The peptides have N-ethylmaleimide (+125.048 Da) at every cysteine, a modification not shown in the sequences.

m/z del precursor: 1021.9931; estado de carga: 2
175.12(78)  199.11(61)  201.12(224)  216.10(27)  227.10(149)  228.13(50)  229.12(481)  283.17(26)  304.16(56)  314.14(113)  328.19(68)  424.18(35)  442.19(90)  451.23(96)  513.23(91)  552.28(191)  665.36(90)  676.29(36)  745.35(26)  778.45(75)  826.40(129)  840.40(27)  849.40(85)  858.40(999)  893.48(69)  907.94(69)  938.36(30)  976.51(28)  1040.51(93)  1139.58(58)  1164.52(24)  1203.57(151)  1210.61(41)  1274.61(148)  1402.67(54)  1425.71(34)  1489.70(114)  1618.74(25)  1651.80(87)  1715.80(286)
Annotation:
ion	m/z
y1 +R	175.12
y2 +E	304.16
y3 +F	451.23
y4 +T	552.28
y5 +L	665.36
y6 +L	778.45
y7 +D	893.48
y8 +M(ox)	1040.51
y9 +Y	1203.57
y10 +A	1274.61
y11 +Q	1402.67
y12 +S	1489.70
y12²⁺	745.35
y13 +E	1618.74
y14 +P	1715.80
y14²⁺	858.40
y15²⁺ +V	907.94
b2 +DL	229.12
b3 +V	328.19
y8-CH4SO	976.51
y9-CH4SO	1139.58
y10-CH4SO	1210.61
y12-CH4SO	1425.71
y14-CH4SO	1651.80
y14-CH4SO²⁺	826.40
y14-H2O²⁺	849.40
a2	201.12
int(PE-CO)	199.11
int(SQ)	216.10
int(PE)	227.10
int(PES)	314.14
int(PESQ)	442.19
int(PESQA)	513.23
int(PESQAY)	676.29
Sequence: DLVPESQAYM(ox)DLLTFER, 0.99
PTMs: oxidation on M10
Molecular formula: C90H139N21O31S
Species: Drosophila melanogaster
Measured neutral mass: 2041.972 Da

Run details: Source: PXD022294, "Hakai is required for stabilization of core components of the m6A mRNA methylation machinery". The sample was taken from Drosophila melanogaster. Recorded for this sample: strain: S2R+; material: cells; silac mix: Hakai knockdown (heavy) vs lacZ control knockdown (light), forward. Cleaved with trypsin. MS2 spectra: HCD, acquired on Q Exactive Plus.